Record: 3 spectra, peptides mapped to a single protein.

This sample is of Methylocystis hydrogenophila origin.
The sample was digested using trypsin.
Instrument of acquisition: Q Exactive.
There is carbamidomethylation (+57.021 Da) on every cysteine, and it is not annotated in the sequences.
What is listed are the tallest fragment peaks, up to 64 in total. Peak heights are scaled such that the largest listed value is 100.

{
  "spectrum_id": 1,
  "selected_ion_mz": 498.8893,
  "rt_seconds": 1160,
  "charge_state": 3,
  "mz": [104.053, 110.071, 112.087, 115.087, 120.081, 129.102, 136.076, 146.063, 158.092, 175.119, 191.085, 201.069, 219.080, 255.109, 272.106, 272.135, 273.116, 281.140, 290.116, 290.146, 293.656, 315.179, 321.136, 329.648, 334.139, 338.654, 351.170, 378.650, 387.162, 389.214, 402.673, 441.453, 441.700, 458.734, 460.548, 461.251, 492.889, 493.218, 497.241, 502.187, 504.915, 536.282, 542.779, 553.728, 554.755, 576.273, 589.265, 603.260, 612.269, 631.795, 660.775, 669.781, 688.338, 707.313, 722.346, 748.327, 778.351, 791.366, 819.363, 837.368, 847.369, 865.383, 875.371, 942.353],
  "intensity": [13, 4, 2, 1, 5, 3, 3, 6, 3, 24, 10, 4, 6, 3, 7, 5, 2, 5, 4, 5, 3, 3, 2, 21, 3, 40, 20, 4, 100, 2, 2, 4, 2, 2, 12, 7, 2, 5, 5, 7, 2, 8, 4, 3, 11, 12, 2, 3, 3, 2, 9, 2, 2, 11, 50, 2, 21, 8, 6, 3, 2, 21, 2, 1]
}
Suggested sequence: DRDDRDGEFVDR
Conf.: 99%
Peak assignments: {"112.087": "imm R-NH3", "120.081": "imm F", "158.092": "y_1-NH3", "175.119": "y_1", "255.109": "b_2-NH3", "272.135": "b_2", "273.116": "y_2-NH3", "290.146": "y_2", "321.136": "b_5-NH3++", "329.648": "b_5++", "334.139": "internal GEF", "378.650": "b_6-NH3++", "387.162": "b_3", "389.214": "y_3", "460.548": "y_11+++", "492.889": "precursor-H2O+++", "493.218": "precursor-NH3+++", "497.241": "y_8++", "502.187": "b_4", "536.282": "y_4", "553.728": "b_9++", "554.755": "y_9++", "603.260": "b_10++", "612.269": "y_10++", "660.775": "b_11++", "722.346": "y_6", "819.363": "y_7-H2O", "837.368": "y_7", "942.353": "b_8-NH3"}
Looks chimeric with: MSAMDNATR, charge 2, m/z 498.71; its peaks: b_2 219.080, b_3 290.116, y_5 576.273, y_6 707.313, y_7 778.351, y_8 865.383

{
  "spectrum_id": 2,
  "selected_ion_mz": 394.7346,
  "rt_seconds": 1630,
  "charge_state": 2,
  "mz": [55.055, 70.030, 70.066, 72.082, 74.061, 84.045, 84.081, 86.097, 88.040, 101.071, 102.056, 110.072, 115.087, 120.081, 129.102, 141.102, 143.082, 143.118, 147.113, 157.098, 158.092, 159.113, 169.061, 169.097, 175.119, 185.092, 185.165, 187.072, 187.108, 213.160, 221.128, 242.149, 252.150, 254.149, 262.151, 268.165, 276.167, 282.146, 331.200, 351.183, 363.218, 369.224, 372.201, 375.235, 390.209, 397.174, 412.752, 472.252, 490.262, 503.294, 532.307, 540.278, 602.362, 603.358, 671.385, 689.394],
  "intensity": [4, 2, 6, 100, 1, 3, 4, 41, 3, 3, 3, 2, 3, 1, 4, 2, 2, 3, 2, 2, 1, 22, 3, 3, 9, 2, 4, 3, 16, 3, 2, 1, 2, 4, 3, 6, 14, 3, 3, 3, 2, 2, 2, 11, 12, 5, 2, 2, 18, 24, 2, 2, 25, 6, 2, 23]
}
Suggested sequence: VSVLQSR
Conf.: 99%
Peak assignments: {"72.082": "imm V", "84.045": "imm Q-NH3", "86.097": "imm L/I", "101.071": "imm Q", "158.092": "y_1-NH3", "159.113": "a_2", "169.097": "b_2-H2O", "175.119": "y_1", "185.165": "internal VL-CO", "187.108": "b_2", "213.160": "internal VL", "242.149": "internal LQ", "252.150": "y_4++", "262.151": "y_2", "268.165": "b_3-H2O", "372.201": "y_3-H2O", "390.209": "y_3", "503.294": "y_4", "602.362": "y_5", "671.385": "y_6-H2O", "689.394": "y_6"}

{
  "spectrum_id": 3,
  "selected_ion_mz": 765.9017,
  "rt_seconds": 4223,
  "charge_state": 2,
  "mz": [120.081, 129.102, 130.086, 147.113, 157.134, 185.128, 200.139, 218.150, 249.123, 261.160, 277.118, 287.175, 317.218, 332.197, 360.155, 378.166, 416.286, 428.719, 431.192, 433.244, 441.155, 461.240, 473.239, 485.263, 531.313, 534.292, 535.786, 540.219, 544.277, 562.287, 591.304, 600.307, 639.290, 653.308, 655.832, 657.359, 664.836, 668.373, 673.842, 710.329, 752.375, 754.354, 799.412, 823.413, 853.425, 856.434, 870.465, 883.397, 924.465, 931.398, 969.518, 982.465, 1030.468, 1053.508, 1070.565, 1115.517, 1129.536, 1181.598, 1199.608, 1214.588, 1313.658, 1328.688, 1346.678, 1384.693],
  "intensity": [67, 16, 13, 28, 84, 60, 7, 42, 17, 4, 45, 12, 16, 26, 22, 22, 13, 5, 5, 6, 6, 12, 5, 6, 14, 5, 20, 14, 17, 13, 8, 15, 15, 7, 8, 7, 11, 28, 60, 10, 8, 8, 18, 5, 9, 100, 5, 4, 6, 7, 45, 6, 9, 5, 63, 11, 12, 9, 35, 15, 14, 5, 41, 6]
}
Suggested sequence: AIFETLGMHDVVAK
Conf.: 99%
Peak assignments: {"120.081": "imm F", "129.102": "y_1-H2O", "130.086": "y_1-NH3", "147.113": "y_1", "157.134": "a_2", "185.128": "b_2", "200.139": "y_2-H2O", "218.150": "y_2", "249.123": "internal FE-CO", "261.160": "internal IF", "277.118": "internal FE", "317.218": "y_3", "332.197": "b_3", "360.155": "internal FET-H2O", "378.166": "internal FET", "416.286": "y_4", "428.719": "y_8++", "433.244": "a_4", "441.155": "internal GMHD", "461.240": "b_4", "485.263": "y_9++", "531.313": "y_5", "534.292": "a_5", "535.786": "y_10++", "544.277": "b_5-H2O", "562.287": "b_5", "591.304": "y_11-H2O++", "600.307": "y_11++", "657.359": "b_6-H2O", "664.836": "y_12-H2O++", "668.373": "y_6", "673.842": "y_12++", "799.412": "y_7", "856.434": "y_8", "969.518": "y_9", "1070.565": "y_10", "1115.517": "b_10", "1181.598": "y_11-H2O", "1199.608": "y_11", "1214.588": "b_11", "1313.658": "b_12", "1346.678": "y_12", "1384.693": "b_13"}

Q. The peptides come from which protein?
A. Small ribosomal subunit protein uS5 (rpsE, A0A3G8M7A5, Methylocystis rosea).

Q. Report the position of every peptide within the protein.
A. DRDDRDGEFVDR (14-25), AIFETLGMHDVVAK (125-138), VSVLQSR (173-179).

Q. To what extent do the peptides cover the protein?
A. 33 of 190 residues (17%).